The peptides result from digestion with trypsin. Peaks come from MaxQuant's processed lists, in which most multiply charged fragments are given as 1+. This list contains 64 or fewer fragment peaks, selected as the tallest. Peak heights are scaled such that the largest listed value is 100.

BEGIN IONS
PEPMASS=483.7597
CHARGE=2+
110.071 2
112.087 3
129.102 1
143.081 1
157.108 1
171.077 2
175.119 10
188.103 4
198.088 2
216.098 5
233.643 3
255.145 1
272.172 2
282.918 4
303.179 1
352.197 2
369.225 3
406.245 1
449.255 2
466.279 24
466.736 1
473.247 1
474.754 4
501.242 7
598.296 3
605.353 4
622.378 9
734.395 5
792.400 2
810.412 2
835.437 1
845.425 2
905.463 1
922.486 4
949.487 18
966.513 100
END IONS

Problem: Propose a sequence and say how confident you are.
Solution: NTERPPPR, secure

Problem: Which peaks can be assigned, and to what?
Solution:
| m/z | ion |
|---|---|
| 112.09 | imm. R-NH3 |
| 157.11 | y1-H2O |
| 175.12 | y1 |
| 188.10 | a2 |
| 198.09 | b2-H2O |
| 216.10 | b2 |
| 233.64 | y4(2+) |
| 255.15 | y2-NH3 |
| 272.17 | y2 |
| 303.18 | y5-NH3(2+) |
| 352.20 | y3-NH3 |
| 369.23 | y3 |
| 449.26 | y4-NH3 |
| 466.28 | y4 |
| 473.25 | a4 |
| 474.75 | prec-H2O(2+) |
| 501.24 | b4 |
| 598.30 | b5 |
| 605.35 | y5-NH3 |
| 622.38 | y5 |
| 734.40 | y6-NH3 |
| 792.40 | b7 |
| 835.44 | y7-NH3 |
| 966.51 | prec |

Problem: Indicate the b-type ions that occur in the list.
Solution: b2, b4, b5 and b7.